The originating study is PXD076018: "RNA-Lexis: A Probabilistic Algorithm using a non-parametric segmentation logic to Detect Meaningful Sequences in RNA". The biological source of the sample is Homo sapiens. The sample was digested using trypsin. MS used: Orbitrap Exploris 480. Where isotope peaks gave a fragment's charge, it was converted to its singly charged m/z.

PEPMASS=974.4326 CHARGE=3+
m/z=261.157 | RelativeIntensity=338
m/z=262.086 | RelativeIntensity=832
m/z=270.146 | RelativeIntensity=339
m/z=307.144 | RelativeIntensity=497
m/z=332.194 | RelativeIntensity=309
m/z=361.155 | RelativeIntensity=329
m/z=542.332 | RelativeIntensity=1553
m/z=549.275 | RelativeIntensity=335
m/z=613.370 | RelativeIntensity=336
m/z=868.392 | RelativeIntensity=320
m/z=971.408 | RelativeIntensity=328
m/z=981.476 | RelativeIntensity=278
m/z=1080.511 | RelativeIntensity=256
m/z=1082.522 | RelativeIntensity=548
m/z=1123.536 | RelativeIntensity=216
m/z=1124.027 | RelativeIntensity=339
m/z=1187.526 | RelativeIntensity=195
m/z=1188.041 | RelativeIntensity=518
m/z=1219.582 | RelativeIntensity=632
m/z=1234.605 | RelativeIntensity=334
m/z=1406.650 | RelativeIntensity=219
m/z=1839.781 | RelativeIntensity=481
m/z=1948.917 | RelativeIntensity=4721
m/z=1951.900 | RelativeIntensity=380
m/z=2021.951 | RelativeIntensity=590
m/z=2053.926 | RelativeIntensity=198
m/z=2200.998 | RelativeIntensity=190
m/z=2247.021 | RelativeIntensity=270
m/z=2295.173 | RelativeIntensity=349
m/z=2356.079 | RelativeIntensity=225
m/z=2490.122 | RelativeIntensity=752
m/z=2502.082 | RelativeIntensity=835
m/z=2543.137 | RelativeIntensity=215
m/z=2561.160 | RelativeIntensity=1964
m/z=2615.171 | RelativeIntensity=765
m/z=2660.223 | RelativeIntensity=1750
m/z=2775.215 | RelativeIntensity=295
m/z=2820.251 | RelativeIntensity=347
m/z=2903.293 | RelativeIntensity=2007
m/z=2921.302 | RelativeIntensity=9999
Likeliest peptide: TC(+57.02)VADESHAGC(+57.02)EK(+57.02)SLHTLFGDELC(+57.02)K
Estimated confidence: weak, 55%
Alternatives: TC(+57.02)VADESHAGC(+57.02)E(+57.02)KSLHTLFGDELC(+57.02)K (very weak, 15%)
Neutral mass: 2920.276 Da
Ion assignments, taking the likeliest candidate: 2921.302 [parent], 2561.160 [y22], 2660.223 [y23], 2502.082 [b22], 262.086 [b2], 2615.171 [b23], 2490.122 [y21], 1219.582 [y10], 2021.951 [y17], 1082.522 [y9], 1188.041 [y20(2+)], 307.144 [y2], 1839.781 [b16], 2820.251 [y24], 549.275 [y4], 361.155 [b3], 971.408 [b9], 868.392 [y7], 2775.215 [b24], 981.476 [y8], 1123.536 [y19(2+)], 2543.137 [y22-H2O], 2053.926 [b18], 2200.998 [b19]